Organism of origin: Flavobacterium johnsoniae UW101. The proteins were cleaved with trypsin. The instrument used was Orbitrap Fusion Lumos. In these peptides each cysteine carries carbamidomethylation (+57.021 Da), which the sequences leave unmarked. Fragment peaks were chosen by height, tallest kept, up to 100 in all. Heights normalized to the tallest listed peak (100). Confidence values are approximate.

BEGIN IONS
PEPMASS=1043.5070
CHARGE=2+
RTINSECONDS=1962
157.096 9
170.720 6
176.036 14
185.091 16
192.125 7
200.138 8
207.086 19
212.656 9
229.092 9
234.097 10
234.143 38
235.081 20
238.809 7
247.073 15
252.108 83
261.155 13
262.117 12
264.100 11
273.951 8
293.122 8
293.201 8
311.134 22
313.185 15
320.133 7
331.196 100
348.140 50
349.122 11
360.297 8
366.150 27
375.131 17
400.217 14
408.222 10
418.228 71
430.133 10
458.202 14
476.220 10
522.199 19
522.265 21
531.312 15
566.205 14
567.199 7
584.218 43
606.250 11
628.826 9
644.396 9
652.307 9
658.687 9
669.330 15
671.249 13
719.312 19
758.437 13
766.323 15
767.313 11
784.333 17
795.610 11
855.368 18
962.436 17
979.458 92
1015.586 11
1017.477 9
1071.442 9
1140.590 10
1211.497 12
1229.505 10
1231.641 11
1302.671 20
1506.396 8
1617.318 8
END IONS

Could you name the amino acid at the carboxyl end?
Lysine, K.

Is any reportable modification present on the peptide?
Yes. What should be reported: dioxidation on W4.

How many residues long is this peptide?
Residues: 19.

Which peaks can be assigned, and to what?
234.143: y2 +SK
331.196: y3 +P
418.228: y4 +S
531.312: y5 +L
644.396: y6 +L
758.437: y7 +N
1231.641: y12
252.108: b2 +HN
366.150: b3 +N
584.218: b4 +W[+31.9898]
671.249: b5 +S
784.333: b6 +L
855.368: b7 +A
1071.442: b9 +TD
1229.505: b11 +TG
313.185: y3-H2O
400.217: y4-H2O
234.097: b2-H2O
235.081: b2-NH3
348.140: b3-H2O
349.122: b3-NH3
566.205: b4-H2O
766.323: b6-H2O
767.313: b6-NH3
1211.497: b11-H2O
606.250: b11-H2O++
157.096: internal GV
185.091: internal SP
229.092: internal NN

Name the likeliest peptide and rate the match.
HNNW[+31.9898]SLATDTGVNLLSPSK
How sure: good, 90%